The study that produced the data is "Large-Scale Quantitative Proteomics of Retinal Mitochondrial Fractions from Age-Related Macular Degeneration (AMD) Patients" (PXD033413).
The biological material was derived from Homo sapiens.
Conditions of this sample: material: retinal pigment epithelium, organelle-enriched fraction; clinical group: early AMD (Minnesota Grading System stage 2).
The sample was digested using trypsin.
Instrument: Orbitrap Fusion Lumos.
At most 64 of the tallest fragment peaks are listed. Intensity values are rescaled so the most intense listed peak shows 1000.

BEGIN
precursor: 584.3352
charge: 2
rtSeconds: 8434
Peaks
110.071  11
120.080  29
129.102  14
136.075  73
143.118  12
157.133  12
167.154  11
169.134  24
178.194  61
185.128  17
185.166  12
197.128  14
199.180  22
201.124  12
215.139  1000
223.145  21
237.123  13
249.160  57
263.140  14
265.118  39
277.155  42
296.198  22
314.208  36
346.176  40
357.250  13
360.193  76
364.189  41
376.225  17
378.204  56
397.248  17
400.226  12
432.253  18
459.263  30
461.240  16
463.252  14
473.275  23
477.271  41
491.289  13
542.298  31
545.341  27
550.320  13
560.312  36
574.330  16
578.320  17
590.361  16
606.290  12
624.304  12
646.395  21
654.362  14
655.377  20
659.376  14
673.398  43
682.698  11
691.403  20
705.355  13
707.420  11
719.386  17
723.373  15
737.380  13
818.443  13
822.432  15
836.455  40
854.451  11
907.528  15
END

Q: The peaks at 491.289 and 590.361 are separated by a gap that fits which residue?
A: The two peaks differ by 99.072; this matches valine (V), residue mass 99.068.

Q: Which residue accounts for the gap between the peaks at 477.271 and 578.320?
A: The spacing of 101.049 matches threonine (T), whose residue mass is 101.048.

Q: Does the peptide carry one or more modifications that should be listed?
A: Negative.

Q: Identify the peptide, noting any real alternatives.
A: LYTLVTYVPV, probability 0.99

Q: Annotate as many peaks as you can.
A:
| m/z | ion |
|---|---|
| 215.139 | y2 |
| 360.193 | b3-18 |
| 136.075 | imm Y |
| 249.160 | a2 |
| 378.204 | b3 |
| 673.398 | b6-18 |
| 277.155 | b2 |
| 364.189 | internal VTY |
| 477.271 | y4 |
| 836.455 | b7-18 |
| 346.176 | internal VTY-18 |
| 265.118 | internal YT |
| 560.312 | y5-18 |
| 314.208 | y3 |
| 459.263 | y4-18 |
| 473.275 | b4-18 |
| 296.198 | y3-18 |
| 691.403 | b6 |
| 578.320 | y5 |
| 590.361 | b5 |
| 461.240 | internal TYVP |
| 659.376 | y6-18 |
| 263.140 | internal YV |
| 463.252 | internal VTYV |
| 197.128 | y2-18 |
| 491.289 | b4 |
| 237.123 | internal YT-28 |
| 201.124 | internal VT |